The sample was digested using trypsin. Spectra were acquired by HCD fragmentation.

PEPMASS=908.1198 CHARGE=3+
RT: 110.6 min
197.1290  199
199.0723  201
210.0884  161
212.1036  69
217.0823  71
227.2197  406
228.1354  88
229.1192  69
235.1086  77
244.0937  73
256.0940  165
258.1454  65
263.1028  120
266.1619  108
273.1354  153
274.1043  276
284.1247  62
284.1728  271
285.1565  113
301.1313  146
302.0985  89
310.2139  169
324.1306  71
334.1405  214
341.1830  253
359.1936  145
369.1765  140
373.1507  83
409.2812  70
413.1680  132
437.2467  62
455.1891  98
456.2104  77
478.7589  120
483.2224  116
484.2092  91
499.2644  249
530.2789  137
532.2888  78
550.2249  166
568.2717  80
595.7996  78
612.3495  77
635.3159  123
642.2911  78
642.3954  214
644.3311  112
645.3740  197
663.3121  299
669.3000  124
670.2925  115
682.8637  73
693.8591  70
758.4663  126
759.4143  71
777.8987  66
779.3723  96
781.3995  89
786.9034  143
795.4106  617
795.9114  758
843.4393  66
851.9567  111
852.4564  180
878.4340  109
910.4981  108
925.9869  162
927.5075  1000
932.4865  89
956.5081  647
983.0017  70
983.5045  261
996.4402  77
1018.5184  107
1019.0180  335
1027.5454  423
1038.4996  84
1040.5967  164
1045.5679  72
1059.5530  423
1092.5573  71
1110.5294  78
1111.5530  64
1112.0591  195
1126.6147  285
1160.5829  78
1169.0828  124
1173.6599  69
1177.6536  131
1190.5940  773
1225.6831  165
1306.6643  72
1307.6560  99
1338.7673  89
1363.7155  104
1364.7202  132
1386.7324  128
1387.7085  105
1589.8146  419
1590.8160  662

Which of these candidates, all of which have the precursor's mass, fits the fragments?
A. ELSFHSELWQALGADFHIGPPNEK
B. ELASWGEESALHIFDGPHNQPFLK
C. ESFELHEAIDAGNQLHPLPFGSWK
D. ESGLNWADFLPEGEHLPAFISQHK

D fits best. Number of matched b and y ions: 0 for A, 0 for B, 2 for C and 16 for D.

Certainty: high, 99%
Peak labels: 284.17 y2+; 499.26 y4+; 612.35 y5+; 759.41 y6+; 927.51 y8+; 1040.60 y9+; 1177.65 y10+; 1363.72 y12+; 1589.81 y14+; 795.41 y14++; 851.96 y15++; 983.00 y17++; 1018.52 y18++; 1111.55 y19++; 217.08 b2+; 274.10 b3+; 266.16 y2-H2O+; 786.90 y14-NH3++; 843.44 y15-NH3++; 199.07 b2-H2O+; 256.09 b3-H2O+; 369.18 b4-H2O+; 483.22 b5-H2O+; 484.21 b5-NH3+; 669.30 b6-H2O+; 258.15 internal SGL; 284.12 internal PEG; 285.16 internal GLN; 324.13 internal GEH; 334.14 internal ADF; 373.15 internal WAD; 413.17 internal PEGE; 550.22 internal PEGEH; 663.31 internal PEGEHL; 795.91 y14++ M+1; 852.46 y15++ M+1; 1364.72 y12+ M+1; 1590.82 y14+ M+1